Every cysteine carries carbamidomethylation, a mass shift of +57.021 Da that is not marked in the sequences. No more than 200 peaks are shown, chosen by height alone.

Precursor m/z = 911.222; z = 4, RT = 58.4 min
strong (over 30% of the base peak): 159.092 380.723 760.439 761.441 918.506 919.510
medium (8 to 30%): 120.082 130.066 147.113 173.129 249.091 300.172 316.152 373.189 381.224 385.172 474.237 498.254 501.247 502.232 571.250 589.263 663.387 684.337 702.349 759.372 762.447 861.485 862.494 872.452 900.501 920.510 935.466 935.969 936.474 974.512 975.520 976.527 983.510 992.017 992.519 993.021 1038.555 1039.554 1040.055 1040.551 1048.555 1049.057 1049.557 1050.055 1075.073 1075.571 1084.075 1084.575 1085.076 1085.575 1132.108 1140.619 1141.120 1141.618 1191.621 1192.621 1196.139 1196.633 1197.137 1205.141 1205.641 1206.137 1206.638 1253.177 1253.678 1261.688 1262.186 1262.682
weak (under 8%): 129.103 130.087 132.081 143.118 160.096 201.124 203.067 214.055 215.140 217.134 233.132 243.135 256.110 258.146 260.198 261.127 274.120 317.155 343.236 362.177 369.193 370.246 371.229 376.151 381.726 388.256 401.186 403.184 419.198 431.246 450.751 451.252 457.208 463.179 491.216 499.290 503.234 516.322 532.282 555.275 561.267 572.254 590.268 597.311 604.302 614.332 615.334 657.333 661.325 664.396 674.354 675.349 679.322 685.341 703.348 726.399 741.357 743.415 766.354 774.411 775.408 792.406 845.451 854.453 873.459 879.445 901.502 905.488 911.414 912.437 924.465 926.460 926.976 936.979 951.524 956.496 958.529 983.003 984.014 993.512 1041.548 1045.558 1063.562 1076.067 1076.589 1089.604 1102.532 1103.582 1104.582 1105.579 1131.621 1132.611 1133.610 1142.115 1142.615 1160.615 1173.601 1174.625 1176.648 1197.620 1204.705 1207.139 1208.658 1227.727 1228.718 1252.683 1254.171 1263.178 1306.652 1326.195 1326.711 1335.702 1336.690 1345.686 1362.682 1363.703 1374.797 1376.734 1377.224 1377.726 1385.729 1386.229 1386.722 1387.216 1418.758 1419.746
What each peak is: 120.082 is imm(F); 129.103 is y1-H2O; 130.087 is y1-NH3; 147.113 is y1; 159.092 is imm(W); 160.096 is imm(W) isotope; 173.129 is internal SL-CO; 201.124 is internal SL; 203.067 is b2; 215.140 is internal IT; 233.132 is internal M[Oxidation]I-CO; 243.135 is internal IE; 249.091 is internal TM[Oxidation]; 256.110 is internal WS-H2O; 258.146 is internal SLG; 260.198 is y2; 261.127 is internal M[Oxidation]I; 274.120 is internal WS; 300.172 is internal IW; 316.152 is b3; 317.155 is b3 isotope; 362.177 is internal ITM[Oxidation]; 370.246 is y3-H2O; 371.229 is y3-NH3; 373.189 is internal PFQ; 376.151 is internal PYD; 380.723 is y6++; 381.224 is y6++ isotope; 381.726 is y6++ 2nd isotope; 388.256 is y3; 419.198 is internal GITM[Oxidation]; 431.246 is y7++; 450.751 is y8-H2O++; 451.252 is y8-H2O++ isotope; 474.237 is a4; 491.216 is internal TM[Oxidation]IE; 499.290 is y4-NH3; 501.247 is internal PFQQ; 502.232 is b4; 503.234 is b4 isotope; 516.322 is y4; 561.267 is a5; 571.250 is b5-H2O; 572.254 is b5-H2O isotope; 589.263 is b5; 590.268 is b5 isotope; 614.332 is internal PFQQL; 615.334 is internal PFQQL isotope; 663.387 is y5; 664.396 is y5 isotope; 674.354 is a6; 684.337 is b6-H2O; 685.341 is b6-H2O isotope; 702.349 is b6; 703.348 is b6 isotope; 741.357 is b7-H2O; 743.415 is y6-NH3; 759.372 is b7; 760.439 is y6; 761.441 is y6 isotope; 762.447 is y6 2nd isotope; 854.453 is b8-H2O; 861.485 is y7; 862.494 is y7 isotope; 872.452 is b8; 873.459 is b8 isotope; 900.501 is y8-H2O; 901.502 is y8-H2O isotope; 918.506 is y8; 919.510 is y8 isotope; 920.510 is y8 2nd isotope; 926.460 is y15-H2O++; 935.466 is y15++; 935.969 is y15++ isotope; 936.474 is y15++ 2nd isotope; 936.979 is y15++ 3rd isotope; 983.003 is y16-H2O++; 983.510 is y16-NH3++; 984.014 is y16-NH3++ isotope; 992.017 is y16++; 992.519 is y16++ isotope; 993.021 is y16++ 2nd isotope; 1039.554 is y17-H2O++; 1040.055 is y17-H2O++ isotope; 1040.551 is y17-H2O++ 2nd isotope; 1048.555 is y17++; 1049.057 is y17++ isotope; 1049.557 is y17++ 2nd isotope; 1050.055 is y17++ 3rd isotope; 1075.073 is y18-H2O++; 1075.571 is y18-NH3++; 1076.067 is y18-NH3++ isotope; 1084.075 is y18++; 1084.575 is y18++ isotope; 1085.076 is y18++ 2nd isotope; 1085.575 is y18++ 3rd isotope; 1102.532 is b10-H2O; 1104.582 is y9; 1105.579 is y9 isotope; 1131.621 is y19-H2O++; 1132.108 is y19-NH3++; 1132.611 is y19-NH3++ isotope; 1140.619 is y19++; 1141.120 is y19++ isotope; 1141.618 is y19++ 2nd isotope; 1142.115 is y19++ 3rd isotope; 1173.601 is y10-H2O; 1191.621 is y10; 1192.621 is y10 isotope; 1196.139 is y20-H2O++; 1196.633 is y20-H2O++ isotope; 1197.137 is y20-H2O++ 2nd isotope; 1205.141 is y20++; 1205.641 is y20++ isotope; 1206.137 is y20++ 2nd isotope; 1206.638 is y20++ 3rd isotope; 1252.683 is y21-H2O++; 1253.177 is y21-H2O++ isotope; 1253.678 is y21-H2O++ 2nd isotope; 1254.171 is y21-H2O++ 3rd isotope; 1261.688 is y21++; 1262.186 is y21++ isotope; 1262.682 is y21++ 2nd isotope; 1263.178 is y21++ 3rd isotope; 1306.652 is y11; 1326.195 is y22-H2O++; 1362.682 is b12; 1376.734 is y23-H2O++; 1377.224 is y23-H2O++ isotope; 1377.726 is y23-H2O++ 2nd isotope; 1385.729 is y23++; 1386.229 is y23++ isotope; 1386.722 is y23++ 2nd isotope; 1387.216 is y23++ 3rd isotope
Possible sequences:
#1 SDIWSLGITM[Oxidation]IELAILRFPYDSWGTPFQQLK	0.99
Theoretical neutral mass: 3640.8640 Da; From protein: Dual specificity mitogen-activated protein kinase kinase 6 (MAP2K6, P52564); Position in protein: 238-268; Organism: Homo sapiens; Order not fixed by the main ion series: S1-D2, T9-M10, R17-Y20

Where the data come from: Sample source (organism): Homo sapiens. Enzyme: trypsin. Fragmented by HCD.